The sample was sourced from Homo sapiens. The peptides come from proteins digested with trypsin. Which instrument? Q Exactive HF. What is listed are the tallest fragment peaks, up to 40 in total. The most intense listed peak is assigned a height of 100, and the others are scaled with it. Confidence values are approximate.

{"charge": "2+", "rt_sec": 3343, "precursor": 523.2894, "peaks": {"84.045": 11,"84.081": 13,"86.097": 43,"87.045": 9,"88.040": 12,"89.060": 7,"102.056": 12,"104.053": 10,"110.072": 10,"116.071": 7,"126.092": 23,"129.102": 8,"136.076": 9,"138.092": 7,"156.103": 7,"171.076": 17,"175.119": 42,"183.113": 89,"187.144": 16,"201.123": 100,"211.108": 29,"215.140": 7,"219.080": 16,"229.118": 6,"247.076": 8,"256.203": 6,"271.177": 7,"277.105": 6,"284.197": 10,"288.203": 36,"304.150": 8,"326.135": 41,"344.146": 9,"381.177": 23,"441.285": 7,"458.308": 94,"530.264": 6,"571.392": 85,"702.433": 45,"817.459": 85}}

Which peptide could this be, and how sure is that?
EVDMLK[Acetyl]IR (prob. 99%)

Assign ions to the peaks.
84.045	immonium E-H2O
86.097	immonium L/I
88.040	immonium D
102.056	a1
104.053	immonium M
126.092	immonium K(ac)-NH3
175.119	y1
201.123	a2
211.108	b2-H2O
219.080	internal DM-CO
229.118	b2
247.076	internal DM
256.203	internal LK[Acetyl]-CO
271.177	y2-NH3
284.197	internal LK[Acetyl]
288.203	y2
326.135	b3-H2O
344.146	b3
441.285	y3-NH3
458.308	y3
530.264	internal DMLK[Acetyl]
571.392	y4
702.433	y5
817.459	y6

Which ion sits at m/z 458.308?
m/z 458.308 is due to y3, that is, the last 3 residues (KIR), charge 1+.

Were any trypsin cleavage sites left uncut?
Zero.

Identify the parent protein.
Annexin A2 (ANXA2, P07355), residues 297 to 304 (shared; other genes: 1).

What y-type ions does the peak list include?
y1, y2, y3, y4, y5 and y6.